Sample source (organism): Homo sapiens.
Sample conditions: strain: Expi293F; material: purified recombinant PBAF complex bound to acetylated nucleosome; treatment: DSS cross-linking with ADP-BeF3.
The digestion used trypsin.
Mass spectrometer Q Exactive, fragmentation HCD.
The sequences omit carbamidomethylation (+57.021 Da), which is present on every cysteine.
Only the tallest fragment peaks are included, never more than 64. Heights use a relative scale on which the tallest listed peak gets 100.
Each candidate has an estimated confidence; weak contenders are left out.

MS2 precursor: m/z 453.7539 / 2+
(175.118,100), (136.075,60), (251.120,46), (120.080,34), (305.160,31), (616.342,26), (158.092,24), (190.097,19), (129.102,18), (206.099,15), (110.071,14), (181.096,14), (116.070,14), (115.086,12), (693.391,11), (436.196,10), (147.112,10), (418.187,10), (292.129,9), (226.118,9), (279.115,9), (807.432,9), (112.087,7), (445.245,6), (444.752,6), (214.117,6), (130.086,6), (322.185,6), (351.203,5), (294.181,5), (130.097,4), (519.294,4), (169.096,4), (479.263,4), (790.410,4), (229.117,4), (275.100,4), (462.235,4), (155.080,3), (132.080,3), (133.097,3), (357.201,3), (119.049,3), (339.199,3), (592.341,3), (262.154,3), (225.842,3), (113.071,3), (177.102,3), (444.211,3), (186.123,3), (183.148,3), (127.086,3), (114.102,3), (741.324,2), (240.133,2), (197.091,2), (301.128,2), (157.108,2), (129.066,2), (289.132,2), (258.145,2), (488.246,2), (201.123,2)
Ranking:
- VNTLQGFK (98%)
Molecular formula: C41H67N11O12
Theoretical neutral mass: 905.4971 Da
Precursor error: -4.2 ppm
Intensity explained: 21%
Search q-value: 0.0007
Precursor neutral mass: 905.493 Da
Specificity: one end was not made by the enzyme
Stretches of unproven order: none
Ion assignments: y1 147.112 | y2 294.181 | y3 351.203 | y4 479.263 | y4(2+) 240.133 | y5 592.341 | y6 693.391 | y7 807.432 | b2 214.117 | y1-18 129.102 | y1-17 130.086 | y4-17 462.235 | y7-17 790.410 | b2-17 197.091 | a2 186.123 | precursor-18(2+) 444.752 | precursor-17(2+) 445.245 | immonium F 120.080